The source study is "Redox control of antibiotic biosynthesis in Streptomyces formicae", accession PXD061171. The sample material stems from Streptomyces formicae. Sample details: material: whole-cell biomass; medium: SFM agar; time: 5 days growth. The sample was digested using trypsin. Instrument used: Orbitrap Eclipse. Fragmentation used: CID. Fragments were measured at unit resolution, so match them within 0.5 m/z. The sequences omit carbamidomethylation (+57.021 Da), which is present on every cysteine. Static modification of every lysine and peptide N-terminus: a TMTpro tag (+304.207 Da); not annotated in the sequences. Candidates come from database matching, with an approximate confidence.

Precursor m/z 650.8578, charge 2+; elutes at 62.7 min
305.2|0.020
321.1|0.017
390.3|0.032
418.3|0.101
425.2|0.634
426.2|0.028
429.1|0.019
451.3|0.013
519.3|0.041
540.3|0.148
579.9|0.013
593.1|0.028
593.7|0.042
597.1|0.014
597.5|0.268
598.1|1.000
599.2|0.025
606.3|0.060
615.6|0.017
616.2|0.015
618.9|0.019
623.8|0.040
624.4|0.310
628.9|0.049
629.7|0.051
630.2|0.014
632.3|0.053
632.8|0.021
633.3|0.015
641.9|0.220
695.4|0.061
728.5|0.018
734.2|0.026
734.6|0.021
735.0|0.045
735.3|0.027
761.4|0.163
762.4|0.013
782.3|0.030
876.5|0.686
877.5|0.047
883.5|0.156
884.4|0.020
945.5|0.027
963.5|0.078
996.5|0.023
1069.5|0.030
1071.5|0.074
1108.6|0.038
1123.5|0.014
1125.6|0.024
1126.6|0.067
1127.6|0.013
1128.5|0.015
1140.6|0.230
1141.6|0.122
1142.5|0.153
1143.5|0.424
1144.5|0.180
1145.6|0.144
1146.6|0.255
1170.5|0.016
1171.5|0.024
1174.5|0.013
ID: LTIEDSYR
Posterior probability: 0.99
Theoretical neutral mass: 1299.6995 Da | Mass error: +1.2 ppm | Backbone bonds with an ion: 7 of 7 | Organism: Streptomyces formicae | Neutral mass: 1299.701 Da
Peak annotations:
a(1)	390.3
b(1)	418.3
y(3)	425.2
y(3) M+1	426.2
b(2)	519.3
y(4)	540.3
b(3)	632.3
prec-H2O++	641.9
b(4)	761.4
b(4) M+1	762.4
y(6)	782.3
b(5)	876.5
b(5) M+1	877.5
y(7)	883.5
y(7) M+1	884.4
b(6)-H2O	945.5
b(6)	963.5
b(7)-H2O	1108.6
b(7)	1126.6
b(7) M+1	1127.6